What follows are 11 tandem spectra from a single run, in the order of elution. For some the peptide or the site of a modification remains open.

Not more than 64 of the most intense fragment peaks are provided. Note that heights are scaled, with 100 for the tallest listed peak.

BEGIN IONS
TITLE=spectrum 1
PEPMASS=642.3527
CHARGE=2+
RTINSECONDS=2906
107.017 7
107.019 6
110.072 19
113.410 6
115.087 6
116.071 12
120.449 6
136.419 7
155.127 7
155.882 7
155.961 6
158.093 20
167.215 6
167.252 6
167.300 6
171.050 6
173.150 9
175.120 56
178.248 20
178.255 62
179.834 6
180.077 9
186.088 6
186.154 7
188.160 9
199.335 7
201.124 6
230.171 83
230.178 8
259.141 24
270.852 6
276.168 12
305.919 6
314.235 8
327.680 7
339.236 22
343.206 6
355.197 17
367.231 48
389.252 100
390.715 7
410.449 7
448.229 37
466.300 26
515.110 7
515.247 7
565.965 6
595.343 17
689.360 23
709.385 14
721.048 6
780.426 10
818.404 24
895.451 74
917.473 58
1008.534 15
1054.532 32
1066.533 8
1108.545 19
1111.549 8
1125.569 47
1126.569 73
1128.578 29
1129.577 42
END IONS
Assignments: 175.120 y1; 276.168 y2; 389.252 y3; 689.360 y6; 818.404 y7; 917.473 y8; 367.231 b1; 466.300 b2; 595.343 b3; 709.385 b4; 355.197 b4^2+; 780.426 b5; 390.715 b5^2+; 895.451 b6; 448.229 b6^2+; 1008.534 b7; 158.093 y1-17; 259.141 y2-17; 339.236 a1; 186.088 internal NA; 110.072 imm(H); 230.171 intact tag
Call: (tmt)-HVENADLTR (99%)
Modifications: a TMT 6/10/11-plex tag on the N-terminus | Formula: C51[13C]4H91N16[15N]O18 | Species: Desulfitobacterium hafniense | Observed mass: 1282.691 Da

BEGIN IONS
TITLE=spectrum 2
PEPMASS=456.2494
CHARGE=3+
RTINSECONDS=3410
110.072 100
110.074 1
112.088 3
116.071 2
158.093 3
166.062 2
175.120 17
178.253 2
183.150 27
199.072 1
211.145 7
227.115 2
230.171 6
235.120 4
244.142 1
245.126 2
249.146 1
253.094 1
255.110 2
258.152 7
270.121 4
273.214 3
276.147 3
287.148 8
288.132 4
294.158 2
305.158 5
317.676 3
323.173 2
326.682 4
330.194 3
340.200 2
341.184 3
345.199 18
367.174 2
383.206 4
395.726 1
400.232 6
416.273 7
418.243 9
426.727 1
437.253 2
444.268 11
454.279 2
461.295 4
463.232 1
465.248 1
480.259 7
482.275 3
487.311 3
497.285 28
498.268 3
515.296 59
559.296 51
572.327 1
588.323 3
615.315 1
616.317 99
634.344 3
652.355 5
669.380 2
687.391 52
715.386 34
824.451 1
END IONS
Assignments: nothing assigned
Call: no reliable match
Observed mass: 1365.726 Da

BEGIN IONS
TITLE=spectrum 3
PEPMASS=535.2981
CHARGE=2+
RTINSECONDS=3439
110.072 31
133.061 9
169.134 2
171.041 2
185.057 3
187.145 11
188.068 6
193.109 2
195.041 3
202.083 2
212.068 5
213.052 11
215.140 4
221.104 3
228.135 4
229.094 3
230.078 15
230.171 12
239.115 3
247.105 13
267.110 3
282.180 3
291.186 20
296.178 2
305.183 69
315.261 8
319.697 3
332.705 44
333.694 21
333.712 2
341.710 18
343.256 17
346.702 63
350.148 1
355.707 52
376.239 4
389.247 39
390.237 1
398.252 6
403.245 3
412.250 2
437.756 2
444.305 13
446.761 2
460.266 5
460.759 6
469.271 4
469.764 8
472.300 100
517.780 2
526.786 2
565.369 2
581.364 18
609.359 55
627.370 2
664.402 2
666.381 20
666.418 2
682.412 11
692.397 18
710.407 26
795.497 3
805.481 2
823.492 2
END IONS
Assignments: 133.061 y1; 247.105 y2; 343.256 b1; 472.300 b2; 609.359 b3; 710.407 b4; 355.707 b4^2+; 823.492 b5; 412.250 b5^2+; 469.271 b6^2+; 229.094 y2-18; 230.078 y2-17; 692.397 b4-18; 346.702 b4-18^2+; 805.481 b5-18; 403.245 b5-18^2+; 460.266 b6-18^2+; 460.759 b6-17^2+; 315.261 a1; 444.305 a2; 581.364 a3; 682.412 a4; 795.497 a5; 526.786 precursor-17^2+; 187.145 internal TI-28; 215.140 internal TI; 221.104 internal HT-18; 228.135 internal IN; 239.115 internal HT; 267.110 internal EH; 110.072 imm(H); 230.171 intact tag
Call: (tmt)-LEHTINN (98%)
Modifications: a TMT 6/10/11-plex tag on the N-terminus | Formula: C43[13C]4H77N12[15N]O15 | Species: Desulfitobacterium hafniense | Observed mass: 1068.582 Da

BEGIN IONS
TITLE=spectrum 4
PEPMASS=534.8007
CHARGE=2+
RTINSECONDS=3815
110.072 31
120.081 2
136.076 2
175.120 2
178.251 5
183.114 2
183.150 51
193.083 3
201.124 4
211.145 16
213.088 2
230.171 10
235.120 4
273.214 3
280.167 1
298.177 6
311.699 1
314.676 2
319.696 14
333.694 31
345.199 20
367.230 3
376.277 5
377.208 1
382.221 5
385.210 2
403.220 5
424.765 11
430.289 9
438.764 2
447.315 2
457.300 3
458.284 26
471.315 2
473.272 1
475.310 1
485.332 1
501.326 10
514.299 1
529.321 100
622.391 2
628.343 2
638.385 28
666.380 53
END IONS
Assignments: 193.083 y2; 403.220 y4; 345.199 b1; 458.284 b2; 529.321 b3; 666.380 b4; 333.694 b4^2+; 382.221 b5^2+; 438.764 b6^2+; 385.210 y4-18; 473.272 b7-18^2+; 430.289 a2; 501.326 a3; 638.385 a4; 183.114 internal IS-18; 183.150 internal PI-28; 201.124 internal IS; 211.145 internal PI; 235.120 internal HP; 280.167 internal PIS-18; 298.177 internal PIS; 110.072 imm(H); 230.171 intact tag
Call: (tmt)-DIAHPISS (95%)
Modifications: a TMT 6/10/11-plex tag on the N-terminus | Formula: C44[13C]4H78N11[15N]O15 | Species: Desulfitobacterium hafniense | Observed mass: 1067.587 Da

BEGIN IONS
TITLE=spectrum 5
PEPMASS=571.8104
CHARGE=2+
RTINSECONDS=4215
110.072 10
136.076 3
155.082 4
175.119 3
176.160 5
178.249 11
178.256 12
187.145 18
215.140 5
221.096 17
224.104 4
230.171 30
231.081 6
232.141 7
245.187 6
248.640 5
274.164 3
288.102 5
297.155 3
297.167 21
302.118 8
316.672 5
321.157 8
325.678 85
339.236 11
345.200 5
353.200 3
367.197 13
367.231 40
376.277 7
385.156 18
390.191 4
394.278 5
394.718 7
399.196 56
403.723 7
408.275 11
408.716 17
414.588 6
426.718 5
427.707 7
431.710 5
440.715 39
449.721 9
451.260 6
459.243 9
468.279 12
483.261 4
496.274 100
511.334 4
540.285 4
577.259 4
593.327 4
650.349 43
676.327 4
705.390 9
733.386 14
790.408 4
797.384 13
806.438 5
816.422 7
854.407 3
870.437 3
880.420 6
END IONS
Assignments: 245.187 y2; 367.231 b1; 496.274 b2; 593.327 b3; 650.349 b4; 325.678 b4^2+; 797.384 b5; 399.196 b5^2+; 449.721 b6^2+; 316.672 b4-18^2+; 733.386 b5-64; 390.191 b5-18^2+; 880.420 b6-18; 440.715 b6-18^2+; 339.236 a1; 468.279 a2; 155.082 internal PG; 187.145 internal TL-28; 215.140 internal TL; 302.118 internal PGM(ox); 110.072 imm(H); 230.171 intact tag
Call: (tmt)-HEPGM(ox)TLL (98%)
Modifications: a TMT 6/10/11-plex tag on the N-terminus and oxidation on M5 | Formula: C47[13C]4H84N11[15N]O15S | Species: Desulfitobacterium hafniense | Observed mass: 1141.606 Da

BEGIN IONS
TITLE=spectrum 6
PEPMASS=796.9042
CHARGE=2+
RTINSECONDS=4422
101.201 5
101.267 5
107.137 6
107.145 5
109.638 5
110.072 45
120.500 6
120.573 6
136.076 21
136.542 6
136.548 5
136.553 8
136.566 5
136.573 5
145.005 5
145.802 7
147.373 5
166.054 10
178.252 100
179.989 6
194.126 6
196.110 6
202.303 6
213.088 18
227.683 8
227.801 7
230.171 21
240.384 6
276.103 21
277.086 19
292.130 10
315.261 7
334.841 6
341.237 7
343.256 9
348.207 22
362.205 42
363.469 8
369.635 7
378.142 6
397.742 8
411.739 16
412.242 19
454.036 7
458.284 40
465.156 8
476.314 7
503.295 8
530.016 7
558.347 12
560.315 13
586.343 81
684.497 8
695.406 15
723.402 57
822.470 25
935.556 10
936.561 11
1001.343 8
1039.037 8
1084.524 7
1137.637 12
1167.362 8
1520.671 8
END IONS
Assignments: 166.054 y1; 343.256 b1; 458.284 b2; 586.343 b3; 723.402 b4; 822.470 b5; 411.739 b5^2+; 935.556 b6; 276.103 y2-18; 277.086 y2-17; 315.261 a1; 558.347 a3; 695.406 a4; 110.072 imm(H); 136.076 imm(Y); 230.171 intact tag; 936.561 b6 isotope
Call: (tmt)-IDQHVISNYQM(ox) (99%)
Modifications: a TMT 6/10/11-plex tag on the N-terminus and oxidation on M11 | Formula: C66[13C]4H110N17[15N]O22S | Species: Desulfitobacterium hafniense | Observed mass: 1591.794 Da

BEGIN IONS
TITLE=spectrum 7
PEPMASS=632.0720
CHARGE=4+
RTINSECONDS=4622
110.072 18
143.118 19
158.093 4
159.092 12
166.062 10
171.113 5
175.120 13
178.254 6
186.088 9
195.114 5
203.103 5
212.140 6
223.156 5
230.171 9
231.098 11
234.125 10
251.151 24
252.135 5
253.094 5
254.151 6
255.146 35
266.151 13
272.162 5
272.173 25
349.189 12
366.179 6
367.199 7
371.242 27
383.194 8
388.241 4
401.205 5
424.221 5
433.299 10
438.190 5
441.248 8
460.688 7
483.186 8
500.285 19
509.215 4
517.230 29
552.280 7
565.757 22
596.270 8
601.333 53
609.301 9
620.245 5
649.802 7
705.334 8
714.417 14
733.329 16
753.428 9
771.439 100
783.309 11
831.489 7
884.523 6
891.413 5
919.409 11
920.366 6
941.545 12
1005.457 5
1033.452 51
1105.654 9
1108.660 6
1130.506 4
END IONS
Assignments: 175.120 y1; 272.173 y2; 371.242 y3; 500.285 y4; 601.333 y5; 714.417 y6; 771.439 y7; 884.523 y8; 941.545 y9; 251.151 b2; 366.179 b3; 596.270 b5; 733.329 b6; 919.409 b7; 1033.452 b8; 517.230 b8^2+; 1130.506 b9; 565.757 b9^2+; 649.802 b11^2+; 158.093 y1-17; 255.146 y2-17; 753.428 y7-18; 223.156 a2; 705.334 a6; 891.413 a7; 1005.457 a8; 143.118 internal GI-28; 171.113 internal GI; 186.088 internal GQ; 195.114 internal PP; 203.103 internal TE-28; 231.098 internal TE; 253.094 internal HD; 254.151 internal GLT-18; 266.151 internal PPA; 272.162 internal GLT; 367.199 internal PPAT; 401.205 internal GLTE; 424.221 internal PPATG; 438.190 internal HWN; 483.186 internal HDTE; 552.280 internal PPATGQ; 110.072 imm(H); 159.092 imm(W)
Call: IHDTEHWNPPATGQGIGLTEVPR (99%)
Modifications: none | Formula: C111H169N33O35 | Species: Desulfitobacterium hafniense | Observed mass: 2524.259 Da

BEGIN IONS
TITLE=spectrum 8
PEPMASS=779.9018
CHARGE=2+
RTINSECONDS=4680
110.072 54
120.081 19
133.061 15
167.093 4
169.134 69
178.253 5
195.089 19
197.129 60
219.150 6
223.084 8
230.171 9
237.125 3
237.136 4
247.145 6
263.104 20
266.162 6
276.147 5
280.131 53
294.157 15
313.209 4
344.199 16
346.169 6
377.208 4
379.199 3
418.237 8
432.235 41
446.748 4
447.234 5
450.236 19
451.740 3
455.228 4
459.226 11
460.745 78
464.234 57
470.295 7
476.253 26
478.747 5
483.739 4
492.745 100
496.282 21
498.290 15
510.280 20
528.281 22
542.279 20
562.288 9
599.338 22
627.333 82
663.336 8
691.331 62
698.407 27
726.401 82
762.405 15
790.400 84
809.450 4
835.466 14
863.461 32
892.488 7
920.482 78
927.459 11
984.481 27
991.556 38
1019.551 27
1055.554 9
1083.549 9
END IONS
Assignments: 133.061 y1; 280.131 y2; 379.199 y3; 476.253 y4; 377.208 b1; 562.288 b3; 691.331 b4; 790.400 b5; 927.459 b6; 464.234 b6^2+; 984.481 b7; 492.745 b7^2+; 1083.549 b8; 542.279 b8^2+; 263.104 y2-17; 459.226 y4-17; 498.290 b3-64; 627.333 b4-64; 726.401 b5-64; 863.461 b6-64; 455.228 b6-18^2+; 920.482 b7-64; 483.739 b7-18^2+; 1019.551 b8-64; 663.336 a4; 762.405 a5; 1055.554 a8; 294.157 internal VHG; 344.199 internal PVF; 110.072 imm(H); 120.081 imm(F); 230.171 intact tag
Call: (tmt)-M(ox)GQEVHGVPVFN (99%)
Modifications: a TMT 6/10/11-plex tag on the N-terminus and oxidation on M1 | Formula: C66[13C]4H108N17[15N]O20S | Species: Desulfitobacterium hafniense | Observed mass: 1557.789 Da

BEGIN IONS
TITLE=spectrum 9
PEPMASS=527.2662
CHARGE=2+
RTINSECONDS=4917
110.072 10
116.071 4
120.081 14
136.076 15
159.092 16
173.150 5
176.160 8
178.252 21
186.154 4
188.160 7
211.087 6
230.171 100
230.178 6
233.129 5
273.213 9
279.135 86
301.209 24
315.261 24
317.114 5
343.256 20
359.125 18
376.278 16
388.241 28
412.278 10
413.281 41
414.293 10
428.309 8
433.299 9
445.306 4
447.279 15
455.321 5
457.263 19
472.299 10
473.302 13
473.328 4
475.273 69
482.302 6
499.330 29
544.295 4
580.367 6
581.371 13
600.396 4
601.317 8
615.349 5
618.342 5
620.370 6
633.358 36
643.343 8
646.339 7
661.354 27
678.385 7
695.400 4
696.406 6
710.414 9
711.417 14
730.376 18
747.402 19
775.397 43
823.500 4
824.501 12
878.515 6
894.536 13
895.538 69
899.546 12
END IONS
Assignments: 279.135 y2; 301.209 b1; 388.241 b2; 475.273 b3; 661.354 b4; 775.397 b5; 457.263 b3-18; 643.343 b4-18; 273.213 a1; 447.279 a3; 633.358 a4; 747.402 a5; 136.076 imm(Y); 159.092 imm(W); 230.171 intact tag
Call: (tmt)-ASSWNPY (90%)
Modifications: a TMT 6/10/11-plex tag on the N-terminus | Formula: C46[13C]4H69N10[15N]O14 | Species: Desulfitobacterium hafniense | Observed mass: 1052.518 Da

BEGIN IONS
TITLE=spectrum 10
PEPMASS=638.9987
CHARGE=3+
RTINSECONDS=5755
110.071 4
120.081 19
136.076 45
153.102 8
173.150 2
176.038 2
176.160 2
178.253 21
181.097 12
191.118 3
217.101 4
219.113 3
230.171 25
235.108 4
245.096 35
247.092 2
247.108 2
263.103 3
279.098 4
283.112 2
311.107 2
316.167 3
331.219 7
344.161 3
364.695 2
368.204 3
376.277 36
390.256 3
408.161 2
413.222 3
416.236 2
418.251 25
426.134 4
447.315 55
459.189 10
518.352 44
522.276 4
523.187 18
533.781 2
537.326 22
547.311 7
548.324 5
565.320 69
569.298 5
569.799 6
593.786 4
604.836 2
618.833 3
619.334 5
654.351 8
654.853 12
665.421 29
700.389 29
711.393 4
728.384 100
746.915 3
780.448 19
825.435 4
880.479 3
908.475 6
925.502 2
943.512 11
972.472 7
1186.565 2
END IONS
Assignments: 376.277 y1; 447.315 y2; 518.352 y3; 665.421 y4; 780.448 y5; 943.512 y6; 331.219 b1; 418.251 b2; 565.320 b3; 728.384 b4; 825.435 b5; 972.472 b6; 925.502 y6-18; 547.311 b3-18; 908.475 b6-64; 1186.565 b8-64; 390.256 a2; 537.326 a3; 700.389 a4; 191.118 internal FA-28; 217.101 internal PM(ox)-28; 219.113 internal FA; 235.108 internal SF; 245.096 internal PM(ox); 263.103 internal DF; 279.098 internal YD; 283.112 internal M(ox)Y-28; 311.107 internal M(ox)Y; 408.161 internal YPM(ox); 426.134 internal M(ox)YD; 523.187 internal PM(ox)YD; 120.081 imm(F); 136.076 imm(Y); 230.171 intact tag
Call: (tmt)-TSFYPM(ox)YDFAAK(tmt) (99%)
Modifications: a TMT 6/10/11-plex tag on the N-terminus, oxidation on M6 and a TMT 6/10/11-plex tag on K12 | Formula: C85[13C]8H133N15[15N]2O24S | Species: Desulfitobacterium hafniense | Observed mass: 1913.974 Da

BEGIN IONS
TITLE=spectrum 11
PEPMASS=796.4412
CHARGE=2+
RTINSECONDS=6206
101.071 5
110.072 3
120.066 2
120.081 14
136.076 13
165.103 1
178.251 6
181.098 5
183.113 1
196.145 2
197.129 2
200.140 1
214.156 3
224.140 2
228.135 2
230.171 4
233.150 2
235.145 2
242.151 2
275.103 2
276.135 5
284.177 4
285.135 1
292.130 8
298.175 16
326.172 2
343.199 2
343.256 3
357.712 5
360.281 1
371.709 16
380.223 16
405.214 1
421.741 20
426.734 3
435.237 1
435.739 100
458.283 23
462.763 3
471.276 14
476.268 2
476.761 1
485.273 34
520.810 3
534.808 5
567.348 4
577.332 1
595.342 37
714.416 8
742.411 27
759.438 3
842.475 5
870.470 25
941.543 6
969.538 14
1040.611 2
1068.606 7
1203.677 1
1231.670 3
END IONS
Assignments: 120.066 y1; 233.150 y2; 343.256 b1; 458.283 b2; 595.342 b3; 742.411 b4; 870.470 b5; 435.739 b5^2+; 969.538 b6; 485.273 b6^2+; 1068.606 b7; 534.808 b7^2+; 1231.670 b8; 343.199 y3-18; 577.332 b3-18; 426.734 b5-18^2+; 476.268 b6-18^2+; 476.761 b6-17^2+; 567.348 a3; 714.416 a4; 842.475 a5; 941.543 a6; 1040.611 a7; 1203.677 a8; 200.140 internal QV-28; 214.156 internal QL-28; 228.135 internal QV; 242.151 internal QL; 276.135 internal FQ; 285.135 internal HF; 292.130 internal YQ; 405.214 internal YQL; 101.071 imm(Q); 110.072 imm(H); 120.081 imm(F); 136.076 imm(Y); 230.171 intact tag
Call: (tmt)-LDHFQVVYQLT (99%)
Modifications: a TMT 6/10/11-plex tag on the N-terminus | Formula: C72[13C]4H115N16[15N]O20 | Species: Desulfitobacterium hafniense | Observed mass: 1590.868 Da

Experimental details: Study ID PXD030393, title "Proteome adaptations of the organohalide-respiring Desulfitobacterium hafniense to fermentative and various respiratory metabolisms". Taxon: Desulfitobacterium hafniense DCB-2. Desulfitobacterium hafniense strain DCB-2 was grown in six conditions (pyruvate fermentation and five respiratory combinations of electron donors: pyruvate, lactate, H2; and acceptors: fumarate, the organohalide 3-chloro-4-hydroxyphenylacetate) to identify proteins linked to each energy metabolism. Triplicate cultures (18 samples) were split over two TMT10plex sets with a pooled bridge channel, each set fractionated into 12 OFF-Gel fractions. Sample details: strain: DCB-2; material: cells; extract: OFF-Gel peptide fraction; fraction: 04. Protein cleavage by trypsin. Recorded with HCD fragmentation (instrument: Orbitrap Fusion Lumos).